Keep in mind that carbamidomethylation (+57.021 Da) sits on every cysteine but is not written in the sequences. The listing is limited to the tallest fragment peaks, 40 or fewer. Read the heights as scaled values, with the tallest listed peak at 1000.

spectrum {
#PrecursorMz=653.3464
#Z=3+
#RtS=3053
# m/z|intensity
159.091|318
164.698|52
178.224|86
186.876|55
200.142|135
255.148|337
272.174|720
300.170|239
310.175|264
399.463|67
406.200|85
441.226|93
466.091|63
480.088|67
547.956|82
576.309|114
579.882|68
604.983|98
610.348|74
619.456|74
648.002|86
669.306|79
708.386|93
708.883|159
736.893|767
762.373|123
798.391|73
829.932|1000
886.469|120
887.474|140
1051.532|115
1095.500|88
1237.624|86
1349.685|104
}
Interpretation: WLWGGPDRPGQTLAIYK (fairly confident, 90%)
Calculated monoisotopic mass: 1957.0210 Da
Error: -1.9 ppm
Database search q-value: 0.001
Residues whose order the peaks leave open: G5-I15, Y16-K17
Annotation: 829.932 -> y15++, 736.893 -> y14++, 272.174 -> a2, 159.091 -> immonium W, 310.175 -> y2, 300.170 -> b2, 708.883 -> y13++ 13C, 886.469 -> y16++, 708.386 -> y13++

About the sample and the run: The material is from Mycolicibacterium smegmatis. Digestion: trypsin. Data were collected with HCD fragmentation on Orbitrap Fusion Lumos.